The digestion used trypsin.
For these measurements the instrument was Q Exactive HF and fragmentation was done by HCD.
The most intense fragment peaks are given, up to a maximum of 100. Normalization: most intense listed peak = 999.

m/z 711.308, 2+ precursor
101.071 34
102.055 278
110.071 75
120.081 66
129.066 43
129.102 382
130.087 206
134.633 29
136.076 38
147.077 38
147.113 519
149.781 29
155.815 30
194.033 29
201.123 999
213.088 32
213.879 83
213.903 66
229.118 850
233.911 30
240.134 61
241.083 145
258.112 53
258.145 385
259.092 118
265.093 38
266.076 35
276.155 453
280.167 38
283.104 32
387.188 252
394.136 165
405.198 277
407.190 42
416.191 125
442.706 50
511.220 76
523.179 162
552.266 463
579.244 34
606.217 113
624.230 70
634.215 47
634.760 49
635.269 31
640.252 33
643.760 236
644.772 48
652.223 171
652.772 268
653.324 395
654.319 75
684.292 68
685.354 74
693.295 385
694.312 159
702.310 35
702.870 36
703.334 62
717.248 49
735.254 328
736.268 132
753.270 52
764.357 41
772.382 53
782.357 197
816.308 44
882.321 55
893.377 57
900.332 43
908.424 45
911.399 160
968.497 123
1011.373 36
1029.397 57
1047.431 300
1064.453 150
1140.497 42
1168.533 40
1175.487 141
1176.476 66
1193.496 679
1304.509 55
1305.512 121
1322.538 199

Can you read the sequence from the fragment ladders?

The 2+ precursor at m/z 711.308 corresponds to a neutral mass of 1420.601 Da.

Starting from water plus a proton (19.018), the y series reads from the C-terminus:
y1 147.113: +128.095 = K
y2 276.155: +129.042 = E
y3 405.198: +129.043 = E
y4 552.266: +147.068 = F
y6 782.357: +230.091 = a gap that may be E + T, or M + V (this step gives no order)
y7 911.399: +129.042 = E
y8 1064.453: +153.054 = H(+15.99)
y9 1193.496: +129.043 = E
y10 1322.538: +129.042 = E
Interval from the last y ion to the full peptide (MH+): 99.07 = V

b fragments, read from the N-terminus, starting with one proton (1.007):
b2 229.118: +228.111 = a gap that may be D + L/I, or E + V, or M + P (this step gives no order)
b? 511.220: +282.102 = a stretch of undetermined residues
b? 640.252: +129.032 = E

Together the steps give VEEH[Oxidation]E[230.091 Da]FEEK, with each open stretch written as its mass.

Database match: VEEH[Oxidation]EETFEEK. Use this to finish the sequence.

Gap 230.091 -> ET (230.090)
Whole peptide: calculated 1420.599 Da, measured 1420.601.

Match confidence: 90%
Labelled peaks:
147.113 → y(1)+
276.155 → y(2)+
405.198 → y(3)+
552.266 → y(4)+
782.357 → y(6)+
911.399 → y(7)+
1064.453 → y(8)+
1193.496 → y(9)+
1322.538 → y(10)+
229.118 → b(2)+
511.220 → b(4)+
640.252 → b(5)+
129.102 → y(1)-H2O+
130.087 → y(1)-NH3+
258.145 → y(2)-H2O+
387.188 → y(3)-H2O+
1047.431 → y(8)-NH3+
1175.487 → y(9)-H2O+
1176.476 → y(9)-NH3+
1305.512 → y(10)-NH3+
652.772 → y(10)-H2O++
201.123 → a(2)+
241.083 → int EE-H2O
259.092 → int EE
265.093 → int EH[Oxidation]-H2O
283.104 → int EH[Oxidation]
102.055 → E immonium
110.071 → H immonium
120.081 → F immonium